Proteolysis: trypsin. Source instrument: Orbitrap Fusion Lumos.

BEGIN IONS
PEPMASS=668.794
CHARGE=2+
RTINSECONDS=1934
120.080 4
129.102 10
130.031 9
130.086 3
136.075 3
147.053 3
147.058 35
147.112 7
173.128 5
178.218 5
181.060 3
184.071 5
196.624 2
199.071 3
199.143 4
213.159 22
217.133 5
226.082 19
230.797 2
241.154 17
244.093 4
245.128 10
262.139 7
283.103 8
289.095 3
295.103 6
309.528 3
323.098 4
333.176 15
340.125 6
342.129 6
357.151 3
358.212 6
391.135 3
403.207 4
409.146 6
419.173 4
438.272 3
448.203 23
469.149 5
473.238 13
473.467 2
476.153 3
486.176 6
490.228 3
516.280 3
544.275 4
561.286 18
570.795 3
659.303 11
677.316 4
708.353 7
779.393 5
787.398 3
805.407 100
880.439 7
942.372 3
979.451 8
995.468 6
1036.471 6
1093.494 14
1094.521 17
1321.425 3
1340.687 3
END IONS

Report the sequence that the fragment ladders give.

The precursor has m/z 668.794 and charge 2+, which gives a neutral mass of 1335.573 Da.

y fragments, read from the C-terminus, starting with one water and one proton (19.018):
y1 147.112: +128.094 = K
y2 262.139: +115.027 = D
y3 333.176: +71.037 = A
y4 448.203: +115.027 = D
y5 561.286: +113.083 = L/I
y6 708.353: +147.067 = F
y7 805.407: +97.054 = P
y? 979.451: +174.044 = a gap that this step does not resolve
y? 1036.471: +57.020 = G
y? 1093.494: +57.023 = G
MH+ minus the last y ion: 243.09 = a gap that fits D + Q, or E + N, or G + W (order open)

So far the sequence reads {243.09}GG{174.044}PFLDADK, with masses in place of the unread parts. Read L as L or I.

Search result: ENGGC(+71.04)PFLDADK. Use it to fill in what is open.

- EN: calculated 243.086, observed 243.09
- C(+71.04): calculated 174.046, observed 174.044
Its calculated mass is 1335.577 Da, and the precursor gives 1335.573.

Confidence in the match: 90%
Fragment annotation: 147.112 is y1; 262.139 is y2; 333.176 is y3; 448.203 is y4; 561.286 is y5; 708.353 is y6; 805.407 is y7; 403.207 is y7++; 979.451 is y8; 490.228 is y8++; 1036.471 is y9; 1093.494 is y10; 244.093 is b2; 129.102 is y1-H2O; 130.086 is y1-NH3; 787.398 is y7-H2O; 226.082 is b2-H2O; 283.103 is b3-H2O; 340.125 is b4-H2O; 217.133 is internal-PF-CO; 245.128 is internal-PF; 289.095 is internal-GGC(+71.04); 358.212 is internal-PFL; 419.173 is internal-C(+71.04)PF; 473.238 is internal-PFLD; 544.275 is internal-PFLDA; 659.303 is internal-PFLDAD; 120.080 is F immonium